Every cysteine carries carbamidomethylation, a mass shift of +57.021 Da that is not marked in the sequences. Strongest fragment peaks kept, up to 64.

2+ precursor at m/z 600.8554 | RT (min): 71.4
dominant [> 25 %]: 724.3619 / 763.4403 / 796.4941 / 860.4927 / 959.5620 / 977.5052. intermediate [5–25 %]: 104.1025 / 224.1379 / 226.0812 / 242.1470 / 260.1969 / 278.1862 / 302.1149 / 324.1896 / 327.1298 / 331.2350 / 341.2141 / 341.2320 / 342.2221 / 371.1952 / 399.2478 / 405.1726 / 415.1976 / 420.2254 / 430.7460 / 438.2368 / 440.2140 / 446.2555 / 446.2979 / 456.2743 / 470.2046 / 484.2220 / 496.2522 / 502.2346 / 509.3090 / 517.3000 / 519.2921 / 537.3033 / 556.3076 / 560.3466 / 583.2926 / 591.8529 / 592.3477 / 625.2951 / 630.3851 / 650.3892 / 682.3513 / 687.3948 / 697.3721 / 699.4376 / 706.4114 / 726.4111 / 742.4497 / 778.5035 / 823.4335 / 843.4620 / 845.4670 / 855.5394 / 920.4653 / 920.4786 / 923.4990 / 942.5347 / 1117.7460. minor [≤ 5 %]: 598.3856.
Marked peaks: 796.4941 is y8-CH4SO, 860.4927 is y8, 763.4403 is y7, 959.5620 is y9, 415.1976 is internal PGM(+15.99)L, 625.2951 is b6-NH3, 446.2979 is y4, 592.3477 is precursor-NH3^2, 699.4376 is y7-CH4SO, 302.1149 is internal PGM(+15.99), 706.4114 is y6, 942.5347 is y9-NH3, 242.1470 is b2, 843.4620 is y8-NH3, 591.8529 is precursor-H2O^2, 341.2141 is b3, 260.1969 is y2, 430.7460 is y8^2, 324.1896 is b3-NH3, 224.1379 is b2-H2O, 923.4990 is b9-H2O, 502.2346 is internal PGM(+15.99)LS
Assignment: QLVPGM(+15.99)LSVLK
Probability correct: 99%
Alternatives: none
Molecular formula: C54H97N13O15S
Calculated mass: 1199.6948 Da
Error: +1.2 ppm
Explained intensity: 54%
Cleavages seen: 6 of 10
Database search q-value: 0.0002
Protein match: Sterol-4-alpha-carboxylate 3-dehydrogenase erg26, decarboxylating (erg26, O43050)
Organism: Schizosaccharomyces pombe
Measured neutral mass: 1199.696 Da

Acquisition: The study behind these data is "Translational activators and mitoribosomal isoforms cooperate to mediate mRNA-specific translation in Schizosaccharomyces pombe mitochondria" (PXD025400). Origin (species): Schizosaccharomyces pombe 927. The study identifies translational activators (Cbp7, Cbp8) and partners controlling Cytb and Cox1 synthesis in fission yeast mitochondria. cMyc-tagged Cbp7, Mrh5 and Ppr4 were immunoprecipitated from mitochondrial extracts, with an untagged wild type as control, and co-purifying proteins were identified by LC-MS/MS. Recorded for this sample: material: mitochondria; extract: anti-cMyc immunoprecipitate. The digest was prepared with trypsin. Mass spectrometer used: timsTOF Pro.